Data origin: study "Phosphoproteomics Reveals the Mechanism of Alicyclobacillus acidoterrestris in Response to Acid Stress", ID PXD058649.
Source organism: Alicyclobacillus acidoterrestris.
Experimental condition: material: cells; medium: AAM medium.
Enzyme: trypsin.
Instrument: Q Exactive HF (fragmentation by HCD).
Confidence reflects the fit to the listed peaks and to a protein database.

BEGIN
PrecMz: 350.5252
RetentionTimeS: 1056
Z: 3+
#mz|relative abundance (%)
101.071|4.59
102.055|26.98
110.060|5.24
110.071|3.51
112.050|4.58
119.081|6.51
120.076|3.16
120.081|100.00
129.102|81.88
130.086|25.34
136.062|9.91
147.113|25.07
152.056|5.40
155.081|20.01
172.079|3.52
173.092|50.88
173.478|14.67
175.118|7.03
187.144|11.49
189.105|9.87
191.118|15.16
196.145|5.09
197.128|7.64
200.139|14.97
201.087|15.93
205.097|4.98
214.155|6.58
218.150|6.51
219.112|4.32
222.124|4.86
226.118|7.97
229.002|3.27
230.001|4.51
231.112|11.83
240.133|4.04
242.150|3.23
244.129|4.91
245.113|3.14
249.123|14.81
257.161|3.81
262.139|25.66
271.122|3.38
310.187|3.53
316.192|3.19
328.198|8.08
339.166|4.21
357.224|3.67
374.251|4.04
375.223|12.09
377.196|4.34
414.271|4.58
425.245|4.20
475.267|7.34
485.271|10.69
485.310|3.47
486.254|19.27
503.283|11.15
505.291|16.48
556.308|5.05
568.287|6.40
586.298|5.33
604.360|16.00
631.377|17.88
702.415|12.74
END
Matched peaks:
y1	147.11
y2	262.14
y3	375.22
y4	503.28
y5	631.38
y5²⁺	316.19
y6	702.42
y7²⁺	425.25
b2	201.09
y1-H2O	129.10
y1-NH3	130.09
y2-H2O	244.13
y2-NH3	245.11
y4-H2O	485.27
y4-NH3	486.25
a2	173.09
int(FA-CO)	191.12
int(AK)	200.14
int(QI-CO)	214.16
int(FA)	219.11
int(QI)	242.15
int(KQ)	257.16
int(AKQ)	328.20
int(FAKQ)	475.27
immonium Q	101.07
immonium E	102.06
immonium F	120.08
Leading candidate: AEFAKQIDK
Estimated confidence: 99%
Modifications: none
Calculated monoisotopic mass: 1048.5553 Da
Share of listed intensity explained: 67%
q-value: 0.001
Protein match: Serine hydroxymethyltransferase (glyA, T0BXJ0)
Location: 239-247
Observed mass: 1048.554 Da
Stretches of unproven order: A1-E2